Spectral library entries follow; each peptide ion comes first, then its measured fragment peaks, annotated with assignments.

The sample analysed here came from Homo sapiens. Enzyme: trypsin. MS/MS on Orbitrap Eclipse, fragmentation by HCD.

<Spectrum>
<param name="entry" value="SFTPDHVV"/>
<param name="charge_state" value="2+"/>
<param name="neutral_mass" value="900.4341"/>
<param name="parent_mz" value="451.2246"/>
<mz_values>84.044 84.080 86.096 87.055 101.071 102.055 110.071 113.070 116.070 118.086 120.080 129.102 130.086 136.075 143.117 144.080 147.113 156.076 158.092 159.091 162.091 173.128 175.118 181.580 181.600 185.165 195.076 199.106 201.123 207.112 209.139 213.087 229.118 230.113 235.107 237.127 253.093 260.196 283.650 288.201 325.169 332.132 334.174 336.156 336.688 350.146 354.213 374.845 375.234 380.157 383.680 394.219 421.221 431.204 442.220 446.272 449.214 469.242 544.315 550.261 566.294 575.320 667.340 672.370</mz_values>
<intensity_values>12 10 39 5 3 6 34 3 3 3 34 8 6 19 3 5 7 5 3 3 8 3 10 6 7 4 6 3 12 100 6 4 3 3 29 7 7 3 6 3 11 4 8 12 14 15 5 4 3 3 3 3 3 3 49 3 6 3 3 6 28 3 30 8</intensity_values>
<ann>"" "" "" "" "" "" "imm H" "" "" "y(1)" "imm F" "" "" "" "" "" "" "" "" "" "" "" "" "" "" "" "" "internal-TP" "" "a(2)" "" "internal-PD" "" "" "b(2)" "" "internal-DH" "" "y(5)^2+" "" "y(6)-H2O^2+" "" "y(6)^2+" "b(3)" "" "internal-PDH" "y(3)" "" "" "" "b(7)-H2O^2+" "" "" "" "parent-H2O^2+" "" "internal-PDHV" "y(4)" "" "" "y(5)" "" "y(6)" ""</ann>
</Spectrum>
Chance of being right: 95%